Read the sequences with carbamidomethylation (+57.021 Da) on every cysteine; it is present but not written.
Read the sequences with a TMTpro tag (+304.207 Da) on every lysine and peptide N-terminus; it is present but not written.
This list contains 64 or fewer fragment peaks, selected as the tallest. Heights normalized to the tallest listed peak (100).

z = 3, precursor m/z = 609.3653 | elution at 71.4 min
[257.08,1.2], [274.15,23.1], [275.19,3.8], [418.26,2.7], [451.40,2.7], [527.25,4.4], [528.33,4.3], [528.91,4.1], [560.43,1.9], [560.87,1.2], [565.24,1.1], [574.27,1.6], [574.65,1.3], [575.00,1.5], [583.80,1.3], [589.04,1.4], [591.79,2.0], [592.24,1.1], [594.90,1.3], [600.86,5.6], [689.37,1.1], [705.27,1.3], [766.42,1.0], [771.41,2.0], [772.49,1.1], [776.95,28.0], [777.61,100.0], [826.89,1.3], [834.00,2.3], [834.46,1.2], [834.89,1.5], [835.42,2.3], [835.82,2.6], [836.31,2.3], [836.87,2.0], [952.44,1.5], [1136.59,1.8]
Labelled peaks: y2 = 274.15; b1 = 418.26; b12++ = 776.95
Peptide: IPATRPDVAVLDVR (0.90)
PTMs: only the fixed ones
Elemental formula: C75[13C]7H141N21[15N]2O23
Share of listed intensity explained: 24%
Cleavages seen: 2 of 13
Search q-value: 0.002
Residues whose order the peaks leave open: P2-D12, V13-R14

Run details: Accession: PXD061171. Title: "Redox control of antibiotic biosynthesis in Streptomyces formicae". The analysed material came from Streptomyces formicae. Conditions of this sample: material: whole-cell biomass; medium: SFM agar; time: 5 days growth. The peptides come from proteins digested with trypsin. Peptides were fragmented with CID and the spectra were recorded on Orbitrap Eclipse. MS2 resolution: low (0.5 m/z tolerance).